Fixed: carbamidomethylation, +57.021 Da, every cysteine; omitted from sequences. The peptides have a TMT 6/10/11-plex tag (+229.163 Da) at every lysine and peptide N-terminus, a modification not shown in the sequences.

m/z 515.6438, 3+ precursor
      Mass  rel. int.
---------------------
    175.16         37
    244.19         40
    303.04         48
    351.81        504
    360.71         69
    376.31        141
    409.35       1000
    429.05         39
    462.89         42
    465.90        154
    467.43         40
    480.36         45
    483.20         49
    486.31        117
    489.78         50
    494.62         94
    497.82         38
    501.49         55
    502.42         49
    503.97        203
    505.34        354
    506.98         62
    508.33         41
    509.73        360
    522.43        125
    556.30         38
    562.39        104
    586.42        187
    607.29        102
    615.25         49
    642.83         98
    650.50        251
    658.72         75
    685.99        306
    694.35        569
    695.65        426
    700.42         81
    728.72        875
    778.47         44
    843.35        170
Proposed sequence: KDDLLQQAR (99%)
PTMs: only the fixed ones
Molecular formula: C61[13C]8H119N17[15N]2O20
Precursor mass error: +0.5 ppm
Observed mass: 1543.910 Da
Residues whose order the peaks leave open: K1-D2
Annotated peaks: 175.16 (y1) | 351.81 (b2(2+)) | 409.35 (b3(2+)) | 465.90 (b4(2+)) | 509.73 (p-H2O(3+)) | 522.43 (b5(2+)) | 586.42 (b6(2+)) | 615.25 (y5) | 650.50 (b7(2+)) | 685.99 (b8(2+)) | 728.72 (y6) | 843.35 (y7)

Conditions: Source species: Mus musculus. The proteins had been digested by trypsin. Peptide fragmentation: CID. Low-resolution MS/MS; allow 0.5 m/z on fragment masses.